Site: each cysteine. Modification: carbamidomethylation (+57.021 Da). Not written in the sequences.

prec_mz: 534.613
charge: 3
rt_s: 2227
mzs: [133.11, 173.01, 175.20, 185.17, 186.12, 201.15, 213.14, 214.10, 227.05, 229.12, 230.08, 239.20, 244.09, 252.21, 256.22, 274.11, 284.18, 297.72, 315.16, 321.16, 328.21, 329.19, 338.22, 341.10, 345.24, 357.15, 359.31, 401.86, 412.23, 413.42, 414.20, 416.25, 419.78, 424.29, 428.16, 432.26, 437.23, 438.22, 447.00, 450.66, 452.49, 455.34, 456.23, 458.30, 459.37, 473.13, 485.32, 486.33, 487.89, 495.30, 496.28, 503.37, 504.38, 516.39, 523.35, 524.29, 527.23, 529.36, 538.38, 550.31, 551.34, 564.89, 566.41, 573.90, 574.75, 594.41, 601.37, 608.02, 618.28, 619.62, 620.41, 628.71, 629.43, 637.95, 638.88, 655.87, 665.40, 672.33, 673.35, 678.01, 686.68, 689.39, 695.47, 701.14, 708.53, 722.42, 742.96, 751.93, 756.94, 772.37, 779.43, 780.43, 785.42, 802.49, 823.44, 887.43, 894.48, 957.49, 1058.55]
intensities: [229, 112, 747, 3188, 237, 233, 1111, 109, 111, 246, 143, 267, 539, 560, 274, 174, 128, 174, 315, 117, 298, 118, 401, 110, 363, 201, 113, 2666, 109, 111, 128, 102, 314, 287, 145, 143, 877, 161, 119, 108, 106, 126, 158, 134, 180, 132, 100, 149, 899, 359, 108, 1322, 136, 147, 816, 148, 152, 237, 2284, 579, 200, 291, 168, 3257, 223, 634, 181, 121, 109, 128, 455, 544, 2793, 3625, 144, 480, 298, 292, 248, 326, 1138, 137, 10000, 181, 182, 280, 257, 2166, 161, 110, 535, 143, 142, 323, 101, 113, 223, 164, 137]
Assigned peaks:
ion	m/z
y1	175.20
a2	185.17
b2	213.14
y4++	252.21
b3	328.21
y6++	345.24
y7++	401.86
y9++	487.89
y4	503.37
y4 iso1	504.38
y10++	538.38
b11++	550.31
y11++	573.90
y12++	637.95
y13-H2O++	686.68
y13++	695.47
y14++	751.93
y7	802.49
Leading candidate: VLDQATGDIADTARR
Estimated probability: 99%
Next best: nothing close
Modifications: none; Formula: C65H112N22O25; Monoisotopic mass: 1600.8169 Da; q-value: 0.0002; Residues the ladder does not order: G7-D8, A10-D11, T12-R14

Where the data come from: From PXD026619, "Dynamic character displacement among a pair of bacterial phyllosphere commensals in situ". Organisms in this study: Rhizobium sp. Leaf68 and Sphingomonas sp. Leaf257. Proteins were digested with trypsin. The peptide ions were fragmented by HCD; the mass spectrometer was Orbitrap Fusion. Fragment m/z values are accurate only to about 0.5.